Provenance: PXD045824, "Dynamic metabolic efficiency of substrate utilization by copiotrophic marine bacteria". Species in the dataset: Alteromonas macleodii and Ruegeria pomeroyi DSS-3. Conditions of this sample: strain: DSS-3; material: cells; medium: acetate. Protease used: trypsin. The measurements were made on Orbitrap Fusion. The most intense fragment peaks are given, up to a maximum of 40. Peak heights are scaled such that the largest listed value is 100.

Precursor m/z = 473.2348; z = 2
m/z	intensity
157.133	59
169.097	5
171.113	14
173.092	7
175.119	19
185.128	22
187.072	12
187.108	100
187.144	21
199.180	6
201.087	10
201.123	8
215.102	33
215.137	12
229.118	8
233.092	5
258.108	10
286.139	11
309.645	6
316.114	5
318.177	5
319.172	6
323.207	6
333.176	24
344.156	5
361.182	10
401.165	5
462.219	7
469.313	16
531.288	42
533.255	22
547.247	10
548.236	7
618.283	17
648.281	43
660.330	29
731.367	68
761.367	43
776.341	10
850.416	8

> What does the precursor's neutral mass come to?
Evaluating 2 × (m/z − 1.00728) gives 944.455 Da.

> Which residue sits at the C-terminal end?
Arginine (R).

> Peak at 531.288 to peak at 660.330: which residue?
Here the gap is 129.042, a match for glutamate (E) with its residue mass of 129.043.

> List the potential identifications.
DVAEGLGER
How sure: 99%
Competing matches: none close

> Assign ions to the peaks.
175.119 -> y1; 361.182 -> y3; 531.288 -> y5; 660.330 -> y6; 731.367 -> y7; 215.102 -> b2; 286.139 -> b3; 344.156 -> y3-NH3; 187.108 -> a2; 171.113 -> int VA; 173.092 -> int AE-CO; 187.072 -> int EG; 201.087 -> int AE; 258.108 -> int AEG

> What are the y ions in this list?
y1, y3, y5, y6 and y7.

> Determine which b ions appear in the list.
b2 and b3.

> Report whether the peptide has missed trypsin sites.
Zero missed sites.